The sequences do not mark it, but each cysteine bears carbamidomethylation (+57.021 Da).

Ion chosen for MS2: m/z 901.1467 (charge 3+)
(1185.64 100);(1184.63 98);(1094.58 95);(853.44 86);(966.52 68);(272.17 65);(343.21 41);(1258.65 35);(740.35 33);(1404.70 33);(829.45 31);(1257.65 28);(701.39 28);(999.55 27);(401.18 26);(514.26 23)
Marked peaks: 1185.64 (y12 13C) | 1184.63 (y12) | 1094.58 (b9) | 853.44 (b7) | 966.52 (b8) | 272.17 (y2) | 343.21 (y3) | 1258.65 (b10 13C) | 740.35 (b6) | 1404.70 (b11) | 829.45 (y8) | 1257.65 (b10) | 701.39 (y7) | 999.55 (y10) | 401.18 (b3) | 514.26 (b4)
Candidate: REDIPELIQYFIGQVAQTSGLAPR
Confidence: 99%
Modified residues: none; Chemical formula: C121H193N33O37; Mass error: -1.9 ppm; Intensity explained: 100%; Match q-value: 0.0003; Measured neutral mass: 2700.418 Da

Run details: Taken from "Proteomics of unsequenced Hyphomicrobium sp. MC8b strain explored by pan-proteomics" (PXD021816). Sample species: Hyphomicrobium sp. MC8b. The sample: strain: MC8b; material: cells; medium: mineral minimal medium; time: exponential phase; genome: PRJEB40967. The digesting enzyme was trypsin. Instrument for these spectra: Q Exactive HF.